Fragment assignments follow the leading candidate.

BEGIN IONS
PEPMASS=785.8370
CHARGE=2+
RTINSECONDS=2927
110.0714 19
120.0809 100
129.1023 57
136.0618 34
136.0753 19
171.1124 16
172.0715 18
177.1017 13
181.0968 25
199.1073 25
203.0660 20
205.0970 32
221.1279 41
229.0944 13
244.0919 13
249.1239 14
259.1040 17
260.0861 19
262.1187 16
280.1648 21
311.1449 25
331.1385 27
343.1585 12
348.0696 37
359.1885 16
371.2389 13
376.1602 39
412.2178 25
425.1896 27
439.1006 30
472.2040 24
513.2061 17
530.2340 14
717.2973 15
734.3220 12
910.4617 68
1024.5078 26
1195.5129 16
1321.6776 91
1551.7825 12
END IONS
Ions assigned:
| m/z | ion |
|---|---|
| 120.08 | Imm-F |
| 177.10 | a2 |
| 203.07 | y2-NH3 |
| 205.10 | b2 |
| 229.09 | GGN internal |
| 259.10 | y3-H2O |
| 260.09 | y3-NH3 |
| 262.12 | b3 |
| 376.16 | b4 |
| 513.21 | b6-NH3 |
| 530.23 | b6 |
| 717.30 | b8-NH3 |
| 734.32 | b8 |
| 1195.51 | y13 |
Match: FGGNPGGFGNQGGFGNS, probability 90%
Mods: none; Elemental formula: C68H91N21O23; Precursor mass error: -0.1 ppm; Bonds covered: 5 of 16; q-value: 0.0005; Organism: Mus musculus

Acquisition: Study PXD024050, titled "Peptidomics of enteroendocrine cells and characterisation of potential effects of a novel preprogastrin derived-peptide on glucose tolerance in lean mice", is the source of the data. The origin of the sample is Mus musculus. Enzyme field: none; sample not digested. The instrument was Q Exactive.